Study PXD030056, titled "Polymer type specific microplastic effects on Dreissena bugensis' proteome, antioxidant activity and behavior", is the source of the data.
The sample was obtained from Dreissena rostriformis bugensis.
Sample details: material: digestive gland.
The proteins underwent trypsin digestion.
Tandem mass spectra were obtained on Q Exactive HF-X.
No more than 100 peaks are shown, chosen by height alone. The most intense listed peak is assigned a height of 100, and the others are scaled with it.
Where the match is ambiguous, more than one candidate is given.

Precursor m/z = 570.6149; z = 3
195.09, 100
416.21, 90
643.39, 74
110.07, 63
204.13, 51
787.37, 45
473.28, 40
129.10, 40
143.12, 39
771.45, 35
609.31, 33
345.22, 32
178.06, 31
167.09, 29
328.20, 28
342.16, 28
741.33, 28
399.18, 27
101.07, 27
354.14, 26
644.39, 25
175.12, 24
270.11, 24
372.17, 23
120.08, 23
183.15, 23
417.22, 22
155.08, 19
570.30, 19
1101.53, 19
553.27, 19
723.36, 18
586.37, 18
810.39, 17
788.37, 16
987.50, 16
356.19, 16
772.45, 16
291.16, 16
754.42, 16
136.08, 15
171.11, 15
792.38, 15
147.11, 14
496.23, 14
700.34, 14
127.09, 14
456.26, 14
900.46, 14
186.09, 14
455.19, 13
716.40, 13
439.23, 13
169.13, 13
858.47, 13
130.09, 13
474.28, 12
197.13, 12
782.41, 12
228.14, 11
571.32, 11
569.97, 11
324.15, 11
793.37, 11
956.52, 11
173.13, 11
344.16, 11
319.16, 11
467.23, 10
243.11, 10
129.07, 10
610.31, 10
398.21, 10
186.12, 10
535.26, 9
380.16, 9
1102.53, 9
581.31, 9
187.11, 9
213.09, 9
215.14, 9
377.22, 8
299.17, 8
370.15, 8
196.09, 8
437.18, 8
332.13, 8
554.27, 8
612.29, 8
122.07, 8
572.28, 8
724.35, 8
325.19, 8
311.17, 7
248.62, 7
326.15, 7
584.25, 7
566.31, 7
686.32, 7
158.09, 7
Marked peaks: nothing assigned
First choice: no peptide assigned
Precursor neutral mass: 1708.823 Da